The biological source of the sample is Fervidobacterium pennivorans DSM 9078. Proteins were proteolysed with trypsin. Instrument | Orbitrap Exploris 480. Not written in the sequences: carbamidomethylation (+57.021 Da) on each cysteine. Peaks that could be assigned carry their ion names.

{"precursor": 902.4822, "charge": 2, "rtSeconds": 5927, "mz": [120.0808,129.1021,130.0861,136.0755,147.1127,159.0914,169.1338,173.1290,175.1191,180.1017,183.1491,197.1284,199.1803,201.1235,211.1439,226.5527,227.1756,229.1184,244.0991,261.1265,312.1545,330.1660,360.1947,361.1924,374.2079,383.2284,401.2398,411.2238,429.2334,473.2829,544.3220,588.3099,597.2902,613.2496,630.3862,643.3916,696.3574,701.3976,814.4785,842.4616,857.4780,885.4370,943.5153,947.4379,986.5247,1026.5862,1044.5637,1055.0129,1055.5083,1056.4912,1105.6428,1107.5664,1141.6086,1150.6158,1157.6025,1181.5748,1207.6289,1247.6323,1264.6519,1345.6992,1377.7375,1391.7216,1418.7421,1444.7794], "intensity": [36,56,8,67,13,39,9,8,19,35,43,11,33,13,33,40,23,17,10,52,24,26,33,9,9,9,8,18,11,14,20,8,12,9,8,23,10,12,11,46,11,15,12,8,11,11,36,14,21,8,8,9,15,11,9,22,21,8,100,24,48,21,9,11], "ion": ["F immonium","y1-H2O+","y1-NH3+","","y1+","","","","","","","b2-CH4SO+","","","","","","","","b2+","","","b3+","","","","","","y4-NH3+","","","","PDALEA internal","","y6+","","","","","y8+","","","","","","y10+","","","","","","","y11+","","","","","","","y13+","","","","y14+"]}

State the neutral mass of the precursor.
Taking the proton mass 1.00728 off the m/z and then multiplying by 2 gives 1802.950 Da.

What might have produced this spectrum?
IM[+15.9949]VVGFDAIPDALEAVK 0.99